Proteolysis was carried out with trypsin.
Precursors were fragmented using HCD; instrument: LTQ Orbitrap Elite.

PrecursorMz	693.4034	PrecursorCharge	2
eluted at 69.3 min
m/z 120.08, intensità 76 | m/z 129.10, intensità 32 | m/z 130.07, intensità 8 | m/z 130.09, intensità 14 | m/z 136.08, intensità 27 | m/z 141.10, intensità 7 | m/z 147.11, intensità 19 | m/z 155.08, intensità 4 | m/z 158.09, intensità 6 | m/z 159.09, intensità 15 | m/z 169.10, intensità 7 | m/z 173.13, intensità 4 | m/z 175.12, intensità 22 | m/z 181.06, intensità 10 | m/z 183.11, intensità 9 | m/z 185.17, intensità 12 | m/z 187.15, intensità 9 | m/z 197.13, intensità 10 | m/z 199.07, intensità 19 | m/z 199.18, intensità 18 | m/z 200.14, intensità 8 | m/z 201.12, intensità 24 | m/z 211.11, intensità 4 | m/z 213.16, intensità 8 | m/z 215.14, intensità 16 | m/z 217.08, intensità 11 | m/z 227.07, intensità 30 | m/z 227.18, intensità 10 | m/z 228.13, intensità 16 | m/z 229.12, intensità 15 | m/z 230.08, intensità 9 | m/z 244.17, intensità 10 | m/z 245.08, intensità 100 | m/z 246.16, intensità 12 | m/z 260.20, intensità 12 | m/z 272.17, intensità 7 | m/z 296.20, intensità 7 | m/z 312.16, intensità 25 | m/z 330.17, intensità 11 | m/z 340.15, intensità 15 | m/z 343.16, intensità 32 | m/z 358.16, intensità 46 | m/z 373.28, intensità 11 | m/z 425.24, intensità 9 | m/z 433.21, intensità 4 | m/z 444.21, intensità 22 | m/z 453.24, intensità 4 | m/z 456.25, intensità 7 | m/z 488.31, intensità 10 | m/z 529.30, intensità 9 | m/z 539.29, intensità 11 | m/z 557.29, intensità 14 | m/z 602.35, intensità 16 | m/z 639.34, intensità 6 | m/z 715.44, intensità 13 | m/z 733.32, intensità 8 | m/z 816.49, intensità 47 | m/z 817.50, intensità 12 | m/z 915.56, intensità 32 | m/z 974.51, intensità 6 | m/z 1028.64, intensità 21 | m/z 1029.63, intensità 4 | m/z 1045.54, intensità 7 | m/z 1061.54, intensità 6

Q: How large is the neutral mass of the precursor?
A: Neutral mass = 2 × (m/z − 1.00728) = 1384.792 Da.

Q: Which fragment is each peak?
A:
y1 +K	147.11
y2 +I	260.20
y3 +L	373.28
y4 +D	488.31
y5 +N	602.35
y6 +L	715.44
y7 +T	816.49
y8 +V	915.56
y9 +L	1028.64
b2 +ED	245.08
b3 +I	358.16
y1-H2O	129.10
y1-NH3	130.09
b2-H2O	227.07
b3-H2O	340.15
b4-H2O	453.24
a2	217.08
a3	330.17
int. LND	343.16
int. TLND	444.21
int. LNDL	456.25

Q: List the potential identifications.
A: EDILVTLNDLIK, 0.99

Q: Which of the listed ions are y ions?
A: y1, y2, y3, y4, y5, y6, y7, y8 and y9.

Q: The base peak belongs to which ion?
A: The m/z 245.08 peak is b2, meaning the first 2 residues (ED), charge 1+.